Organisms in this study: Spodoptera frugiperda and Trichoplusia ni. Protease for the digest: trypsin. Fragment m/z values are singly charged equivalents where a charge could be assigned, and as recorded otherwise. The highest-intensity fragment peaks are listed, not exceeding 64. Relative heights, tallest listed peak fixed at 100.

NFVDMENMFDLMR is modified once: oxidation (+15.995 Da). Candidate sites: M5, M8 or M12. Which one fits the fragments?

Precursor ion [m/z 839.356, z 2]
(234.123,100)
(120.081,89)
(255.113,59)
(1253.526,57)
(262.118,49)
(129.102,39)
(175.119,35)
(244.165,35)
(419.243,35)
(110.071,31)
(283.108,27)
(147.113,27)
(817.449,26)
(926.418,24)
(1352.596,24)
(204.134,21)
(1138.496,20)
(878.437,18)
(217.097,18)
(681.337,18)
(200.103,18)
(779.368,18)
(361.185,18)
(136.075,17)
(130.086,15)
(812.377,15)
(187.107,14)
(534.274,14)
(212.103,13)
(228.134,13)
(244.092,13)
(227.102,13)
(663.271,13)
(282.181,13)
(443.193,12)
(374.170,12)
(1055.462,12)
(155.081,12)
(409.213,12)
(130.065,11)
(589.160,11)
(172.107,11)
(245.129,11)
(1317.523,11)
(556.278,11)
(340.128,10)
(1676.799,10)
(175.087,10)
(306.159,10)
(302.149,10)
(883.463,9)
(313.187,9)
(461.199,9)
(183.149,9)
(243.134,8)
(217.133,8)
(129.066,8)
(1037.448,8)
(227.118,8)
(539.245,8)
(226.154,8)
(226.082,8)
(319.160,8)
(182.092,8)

Modified at M5: NFVDM[+15.9949]ENMFDLMR. A modification at M5 accounts for y6+ at 812.377, y7+ at 926.418 and y8+ at 1055.462, whereas one at M8 does not. The ion evidence from y3+ at 419.243, y5+ at 681.337 and y7+ at 926.418 matches a modified M5 and not a modification on M12.

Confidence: 0.99
Ions assigned: 175.12 -> y1+, 306.16 -> y2+, 419.24 -> y3+, 534.27 -> y4+, 681.34 -> y5+, 812.38 -> y6+, 926.42 -> y7+, 1055.46 -> y8+, 1317.52 -> y10+, 262.12 -> b2+, 361.19 -> b3+, 1037.45 -> y8-H2O+, 1138.50 -> y9-CH4SO+, 1253.53 -> y10-CH4SO+, 1352.60 -> y11-CH4SO+, 234.12 -> a2+, 120.08 -> imm(F)